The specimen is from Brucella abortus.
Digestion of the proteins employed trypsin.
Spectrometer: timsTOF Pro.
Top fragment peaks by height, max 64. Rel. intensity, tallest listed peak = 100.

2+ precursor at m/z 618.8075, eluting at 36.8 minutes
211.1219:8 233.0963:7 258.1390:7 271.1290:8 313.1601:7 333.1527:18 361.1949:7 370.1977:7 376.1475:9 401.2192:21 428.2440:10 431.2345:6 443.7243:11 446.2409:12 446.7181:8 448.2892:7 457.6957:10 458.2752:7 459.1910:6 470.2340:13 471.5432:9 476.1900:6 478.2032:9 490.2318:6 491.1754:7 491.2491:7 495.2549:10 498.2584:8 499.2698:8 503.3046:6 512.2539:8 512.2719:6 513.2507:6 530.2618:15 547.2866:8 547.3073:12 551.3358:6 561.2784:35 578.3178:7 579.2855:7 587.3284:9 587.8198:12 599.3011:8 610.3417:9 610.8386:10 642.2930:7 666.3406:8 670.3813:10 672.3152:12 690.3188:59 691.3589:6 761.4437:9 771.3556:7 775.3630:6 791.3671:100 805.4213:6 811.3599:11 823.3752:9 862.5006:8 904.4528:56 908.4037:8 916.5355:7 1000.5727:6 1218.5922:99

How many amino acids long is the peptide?
Peptide length = 10 residues.

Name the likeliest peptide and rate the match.
QGFLTEAEWR
Est. probability: 99%
Other possibilities: none close

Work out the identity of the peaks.
791.3671 = y6, 690.3188 = y5, 904.4528 = y7, 561.2784 = y4, 333.1527 = b3, 530.2618 = b5-17, 672.3152 = y5-18, 446.2409 = b4, 443.7243 = y7-18^2, 547.2866 = b5, 361.1949 = y2, 491.2491 = internal-FLTE, 490.2318 = y3